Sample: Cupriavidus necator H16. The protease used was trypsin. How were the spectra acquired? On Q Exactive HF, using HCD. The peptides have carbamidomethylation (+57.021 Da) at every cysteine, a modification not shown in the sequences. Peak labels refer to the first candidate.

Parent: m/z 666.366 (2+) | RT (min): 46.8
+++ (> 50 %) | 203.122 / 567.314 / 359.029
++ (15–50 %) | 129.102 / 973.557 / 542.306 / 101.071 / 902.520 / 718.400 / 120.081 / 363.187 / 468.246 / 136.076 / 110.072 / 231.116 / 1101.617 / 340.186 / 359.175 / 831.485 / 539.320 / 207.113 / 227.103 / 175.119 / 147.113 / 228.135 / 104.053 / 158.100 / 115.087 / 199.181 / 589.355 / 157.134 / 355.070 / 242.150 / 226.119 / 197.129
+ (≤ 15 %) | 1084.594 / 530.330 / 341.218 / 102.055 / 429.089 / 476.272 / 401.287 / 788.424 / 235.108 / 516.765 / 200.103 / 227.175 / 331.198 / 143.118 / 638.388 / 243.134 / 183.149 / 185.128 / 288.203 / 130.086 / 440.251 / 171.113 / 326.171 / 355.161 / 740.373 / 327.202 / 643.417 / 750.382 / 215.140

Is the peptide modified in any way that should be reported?
None.

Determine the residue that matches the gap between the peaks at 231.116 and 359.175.
The gap amounts to 128.059; the matching residue is glutamine (Q) at residue mass 128.059.

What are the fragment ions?
147.113: y1
363.187: y3
476.272: y4
589.355: y5
718.400: y6
831.485: y7
902.520: y8
973.557: y9
1101.617: y10
231.116: b2
359.175: b3
129.102: y1-H2O
130.086: y1-NH3
1084.594: y10-NH3
542.306: y10-H2O++
203.122: a2
101.071: immonium Q
102.055: immonium E
104.053: immonium M

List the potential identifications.
MVQAAIELISEK (99%)

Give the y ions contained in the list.
y1, y3, y4, y5, y6, y7, y8, y9 and y10.